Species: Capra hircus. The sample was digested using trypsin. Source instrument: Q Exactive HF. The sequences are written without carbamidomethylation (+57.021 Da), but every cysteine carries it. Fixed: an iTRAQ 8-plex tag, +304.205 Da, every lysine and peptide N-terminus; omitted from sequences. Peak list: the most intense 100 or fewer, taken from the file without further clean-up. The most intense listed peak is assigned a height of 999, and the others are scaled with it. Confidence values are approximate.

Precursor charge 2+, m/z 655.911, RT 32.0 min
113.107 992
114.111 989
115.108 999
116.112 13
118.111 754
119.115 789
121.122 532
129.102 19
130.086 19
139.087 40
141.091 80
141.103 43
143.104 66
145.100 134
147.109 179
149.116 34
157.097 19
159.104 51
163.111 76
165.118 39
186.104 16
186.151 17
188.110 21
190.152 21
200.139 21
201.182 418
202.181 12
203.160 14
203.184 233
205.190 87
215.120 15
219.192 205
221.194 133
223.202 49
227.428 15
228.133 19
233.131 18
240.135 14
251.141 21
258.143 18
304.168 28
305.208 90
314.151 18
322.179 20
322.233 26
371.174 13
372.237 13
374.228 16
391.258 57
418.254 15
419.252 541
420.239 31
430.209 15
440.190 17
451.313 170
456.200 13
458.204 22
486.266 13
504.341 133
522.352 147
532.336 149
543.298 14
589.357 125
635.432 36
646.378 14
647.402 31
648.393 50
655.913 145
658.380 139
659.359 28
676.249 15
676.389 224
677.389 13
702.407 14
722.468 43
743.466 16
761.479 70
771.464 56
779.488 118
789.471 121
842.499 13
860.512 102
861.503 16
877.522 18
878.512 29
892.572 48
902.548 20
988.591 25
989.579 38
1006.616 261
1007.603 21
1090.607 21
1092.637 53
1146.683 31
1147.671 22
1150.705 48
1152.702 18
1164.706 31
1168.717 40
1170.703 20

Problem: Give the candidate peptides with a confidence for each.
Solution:
- NLGSIAK (almost certain)

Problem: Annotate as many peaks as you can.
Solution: 115.11: reporter ion; 113.11: reporter ion; 114.11: reporter ion; 119.12: reporter ion; 118.11: reporter ion; 419.25: b1; 121.12: reporter ion; 676.39: b4; 451.31: y1; 532.34: b2; 522.35: y2; 655.91: prec^2; 658.38: b4-H2O; 504.34: a2; 589.36: b3; 789.47: b5; 779.49: y5; 860.51: b6; 305.21: whole tag; 761.48: y5-H2O; 391.26: a1; 771.46: b5-H2O; 648.39: a4; 892.57: y6; 722.47: y4; 635.43: y3; 647.40: prec-NH3^2; 659.36: b4-NH3; 258.14: internal LGS; 842.50: b6-H2O; 116.11: reporter ion; 677.39: b4 13C

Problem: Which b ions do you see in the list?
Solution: b1, b2, b3, b4, b5 and b6.

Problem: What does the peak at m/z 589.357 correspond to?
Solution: Ion b3 is the peak at m/z 589.357: the first 3 residues (NLG), charge 1+.

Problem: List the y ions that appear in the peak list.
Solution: y1, y2, y3, y4, y5 and y6.

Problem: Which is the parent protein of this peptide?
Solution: Ras GTPase-activating-like protein IQGAP1 (A0A8C2SDX6), residues 1252 to 1258; number of other genes with the same peptide: 10.